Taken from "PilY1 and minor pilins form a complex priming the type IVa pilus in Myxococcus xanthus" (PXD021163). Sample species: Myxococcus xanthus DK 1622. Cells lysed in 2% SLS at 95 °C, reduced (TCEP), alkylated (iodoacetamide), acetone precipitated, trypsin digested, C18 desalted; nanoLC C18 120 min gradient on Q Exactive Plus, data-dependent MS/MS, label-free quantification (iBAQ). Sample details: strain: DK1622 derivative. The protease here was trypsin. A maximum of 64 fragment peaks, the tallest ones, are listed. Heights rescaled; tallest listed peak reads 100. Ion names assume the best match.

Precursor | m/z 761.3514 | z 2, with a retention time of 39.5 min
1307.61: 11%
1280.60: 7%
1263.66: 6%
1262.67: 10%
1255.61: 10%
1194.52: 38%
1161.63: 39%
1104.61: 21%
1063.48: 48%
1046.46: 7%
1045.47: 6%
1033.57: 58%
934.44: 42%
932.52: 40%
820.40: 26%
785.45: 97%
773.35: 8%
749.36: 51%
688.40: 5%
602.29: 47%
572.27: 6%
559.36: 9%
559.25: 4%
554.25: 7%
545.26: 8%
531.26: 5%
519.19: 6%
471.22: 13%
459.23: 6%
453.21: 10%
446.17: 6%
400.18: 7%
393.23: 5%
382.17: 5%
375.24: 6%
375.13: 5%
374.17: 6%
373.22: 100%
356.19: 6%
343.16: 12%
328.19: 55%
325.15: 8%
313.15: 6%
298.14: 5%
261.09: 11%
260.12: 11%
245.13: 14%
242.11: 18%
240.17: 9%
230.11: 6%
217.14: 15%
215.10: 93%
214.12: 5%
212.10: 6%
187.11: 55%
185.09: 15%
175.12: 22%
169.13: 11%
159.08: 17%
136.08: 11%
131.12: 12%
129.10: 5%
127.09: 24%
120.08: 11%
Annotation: 373.22 [y3] | 215.10 [b2] | 187.11 [a2] | 328.19 [b3] | 749.36 [y7] | 1063.48 [y10] | 602.29 [y6] | 934.44 [y9] | 1194.52 [y11] | 820.40 [y8] | 175.12 [y1] | 217.14 [int LM-CO] | 245.13 [int LM] | 471.22 [y4-NH3] | 120.08 [F immonium] | 1307.61 [y12] | 261.09 [int ME] | 773.35 [b7] | 545.26 [y5] | 1046.46 [y10-NH3] | 1045.47 [y10-H2O] | 459.23 [b4] | 446.17 [int MENA] | 356.19 [y3-NH3] | 374.17 [int LME] | 375.13 [int MEN]
First choice: DVLMENAFGGDPTR, 99%
Modifications: none
Molecular formula: C64H100N18O23S
Mass error: -3.1 ppm
Share of listed intensity explained: 57%
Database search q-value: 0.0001
Probably co-isolated: TGTTGATFPEALTVR (2+, m/z 761.40): 159.08 [b2] | 260.12 [b3] | 375.24 [y3] | 559.36 [y5] | 688.40 [y6] | 785.45 [y7] | 932.52 [y8] | 1033.57 [y9] | 1104.61 [y10] | 1161.63 [y11] | 1262.67 [y12]